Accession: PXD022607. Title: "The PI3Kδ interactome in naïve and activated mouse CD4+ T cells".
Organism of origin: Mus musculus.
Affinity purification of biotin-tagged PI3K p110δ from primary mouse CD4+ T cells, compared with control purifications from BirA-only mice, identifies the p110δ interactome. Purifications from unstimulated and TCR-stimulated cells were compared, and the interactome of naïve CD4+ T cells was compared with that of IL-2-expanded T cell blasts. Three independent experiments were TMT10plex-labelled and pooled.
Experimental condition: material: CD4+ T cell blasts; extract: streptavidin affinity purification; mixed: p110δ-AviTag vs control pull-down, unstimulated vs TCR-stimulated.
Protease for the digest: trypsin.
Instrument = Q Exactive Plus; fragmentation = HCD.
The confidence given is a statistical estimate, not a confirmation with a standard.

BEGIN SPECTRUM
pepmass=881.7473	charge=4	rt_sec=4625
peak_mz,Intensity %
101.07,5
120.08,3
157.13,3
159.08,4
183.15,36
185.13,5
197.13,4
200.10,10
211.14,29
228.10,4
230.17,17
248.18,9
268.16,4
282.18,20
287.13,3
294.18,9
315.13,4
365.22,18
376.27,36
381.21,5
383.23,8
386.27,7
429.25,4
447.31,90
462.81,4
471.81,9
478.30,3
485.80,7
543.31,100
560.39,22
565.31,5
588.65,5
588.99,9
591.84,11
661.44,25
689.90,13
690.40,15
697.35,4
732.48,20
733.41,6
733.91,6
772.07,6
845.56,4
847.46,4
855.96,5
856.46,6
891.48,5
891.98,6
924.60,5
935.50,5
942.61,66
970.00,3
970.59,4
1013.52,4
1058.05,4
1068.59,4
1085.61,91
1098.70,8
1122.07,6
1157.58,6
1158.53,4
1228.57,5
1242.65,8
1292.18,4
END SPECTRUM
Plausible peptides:
* (+229.16)-RPSSSILDPPVSSGTASSSAQALGVPLATIAK(+229.16) | 0.99
Modifications: a TMT 6/10/11-plex tag on the N-terminus and a TMT 6/10/11-plex tag on K32 | Elemental formula: C148[13C]8H265N39[15N]2O50 | Calculated monoisotopic mass: 3522.9663 Da | Error: -1.8 ppm | Intensity explained: 86% | Cleavages seen: 17 of 31 | Stretches of unproven order: P2-I6, P10-V11, S13-T15, S17-L23, G24-V25
Annotated peaks: 376.27 y1, 447.31 y2, 560.39 y3, 661.44 y4, 732.48 y5, 845.56 y6, 942.61 y7, 471.81 y7(2+), 1098.70 y9, 386.27 b1, 429.25 b6(2+), 970.59 b7, 485.80 b7(2+), 1085.61 b8, 543.31 b8(2+), 591.84 b9(2+), 689.90 b11(2+), 733.41 b12(2+), 855.96 b15(2+), 891.48 b16(2+), 924.60 y7-H2O, 462.81 y7-H2O(2+), 1068.59 b8-NH3, 970.00 b18-NH3(2+), 1013.52 b19-NH3(2+), 157.13 int. AL-CO, 159.08 int. GT, 183.15 int. PL-CO, 185.13 int. AL, 197.13 int. PV, 200.10 int. AQ, 211.14 int. PL, 282.18 int. PLA, 287.13 int. SAQ, 294.18 int. PPV, 381.21 int. PPVS, 383.23 int. PLAT, 101.07 imm Q, 230.17 intact tag, 690.40 b11(2+) isotope, 733.91 b12(2+) isotope, 856.46 b15(2+) isotope, 891.98 b16(2+) isotope